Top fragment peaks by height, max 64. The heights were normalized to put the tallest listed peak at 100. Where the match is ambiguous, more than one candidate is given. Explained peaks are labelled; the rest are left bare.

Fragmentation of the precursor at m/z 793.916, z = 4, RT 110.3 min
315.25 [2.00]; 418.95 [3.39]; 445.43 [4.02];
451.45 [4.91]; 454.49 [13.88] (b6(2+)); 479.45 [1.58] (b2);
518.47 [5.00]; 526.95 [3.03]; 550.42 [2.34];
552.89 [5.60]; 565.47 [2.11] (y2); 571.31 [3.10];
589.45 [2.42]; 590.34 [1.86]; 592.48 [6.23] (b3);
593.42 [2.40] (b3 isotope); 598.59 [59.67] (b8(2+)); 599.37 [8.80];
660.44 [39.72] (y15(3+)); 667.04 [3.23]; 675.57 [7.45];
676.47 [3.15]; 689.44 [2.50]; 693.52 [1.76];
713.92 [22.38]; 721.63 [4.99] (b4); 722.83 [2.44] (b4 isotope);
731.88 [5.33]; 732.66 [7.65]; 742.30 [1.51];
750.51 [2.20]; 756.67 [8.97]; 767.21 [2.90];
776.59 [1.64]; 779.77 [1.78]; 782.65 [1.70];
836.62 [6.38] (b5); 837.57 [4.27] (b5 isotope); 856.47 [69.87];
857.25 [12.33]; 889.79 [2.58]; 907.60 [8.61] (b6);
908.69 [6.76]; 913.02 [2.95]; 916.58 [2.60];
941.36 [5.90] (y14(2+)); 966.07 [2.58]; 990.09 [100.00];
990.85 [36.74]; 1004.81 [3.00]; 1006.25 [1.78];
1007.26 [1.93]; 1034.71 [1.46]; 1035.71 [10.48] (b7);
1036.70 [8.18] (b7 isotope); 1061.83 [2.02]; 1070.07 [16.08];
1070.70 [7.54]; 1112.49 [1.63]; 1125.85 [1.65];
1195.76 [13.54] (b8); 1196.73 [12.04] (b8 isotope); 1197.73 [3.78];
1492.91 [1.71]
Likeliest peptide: (+304.21)-SSIEDAQC(+57.02)PGLPDLIEENHVVNK(+304.21)
Assignment confidence: 99%
Theoretical neutral mass: 3171.6367 Da
Matched intensity: 34%
Cleavages seen: 9 of 22
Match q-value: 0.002
Source protein: Disks large-associated protein 5 (DLGAP5, Q15398)
Taxon: Homo sapiens
Residues the ladder does not order: S1-S2, G10-V21, N22-K23

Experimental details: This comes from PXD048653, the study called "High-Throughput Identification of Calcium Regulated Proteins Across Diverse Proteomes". The sample was prepared from Homo sapiens. Sample details: strain: HEK293T; material: cell lysate, soluble fraction after heating; treatment: thermal gradient 42-62 °C (PISA). Protease for the digest: trypsin. MS/MS on Orbitrap Eclipse, fragmentation by CID. Fragment m/z values are accurate only to about 0.5.